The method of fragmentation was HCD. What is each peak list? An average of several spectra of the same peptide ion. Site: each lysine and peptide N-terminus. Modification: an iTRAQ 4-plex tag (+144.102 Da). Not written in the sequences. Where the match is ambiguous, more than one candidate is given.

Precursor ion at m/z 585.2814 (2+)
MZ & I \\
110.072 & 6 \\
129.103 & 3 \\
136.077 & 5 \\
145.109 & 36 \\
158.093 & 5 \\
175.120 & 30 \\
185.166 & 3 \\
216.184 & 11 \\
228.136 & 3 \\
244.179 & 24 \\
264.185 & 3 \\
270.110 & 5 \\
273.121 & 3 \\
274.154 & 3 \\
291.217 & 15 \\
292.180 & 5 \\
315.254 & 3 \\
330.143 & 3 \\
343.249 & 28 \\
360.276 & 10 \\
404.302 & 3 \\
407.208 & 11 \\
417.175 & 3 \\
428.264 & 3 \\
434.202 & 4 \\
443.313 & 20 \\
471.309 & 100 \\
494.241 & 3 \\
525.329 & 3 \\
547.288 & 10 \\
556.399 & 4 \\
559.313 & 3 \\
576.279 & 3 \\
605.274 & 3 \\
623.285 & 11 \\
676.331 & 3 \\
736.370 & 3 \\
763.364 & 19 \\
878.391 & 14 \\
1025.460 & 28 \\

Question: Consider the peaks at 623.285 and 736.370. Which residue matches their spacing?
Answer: The difference is 113.085, which corresponds to leucine or isoleucine (L/I), residue mass 113.084.

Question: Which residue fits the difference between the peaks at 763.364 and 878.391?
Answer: The match is aspartate (D): gap 115.027, residue mass 115.027.

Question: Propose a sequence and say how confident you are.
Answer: FDSELSGDR
Certainty: very strong

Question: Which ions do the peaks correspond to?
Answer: 175.120 [y1] | 434.202 [y4] | 547.288 [y5] | 676.331 [y6] | 763.364 [y7] | 878.391 [y8] | 292.180 [b1] | 407.208 [b2] | 494.241 [b3] | 623.285 [b4] | 736.370 [b5] | 158.093 [y1-NH3] | 273.121 [y2-NH3] | 330.143 [y3-NH3] | 417.175 [y4-NH3] | 605.274 [b4-H2O] | 264.185 [a1] | 576.279 [precursor-H2O²⁺] | 145.109 [tag ion]

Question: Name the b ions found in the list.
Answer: b1, b2, b3, b4 and b5.

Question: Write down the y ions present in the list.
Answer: y1, y4, y5, y6, y7 and y8.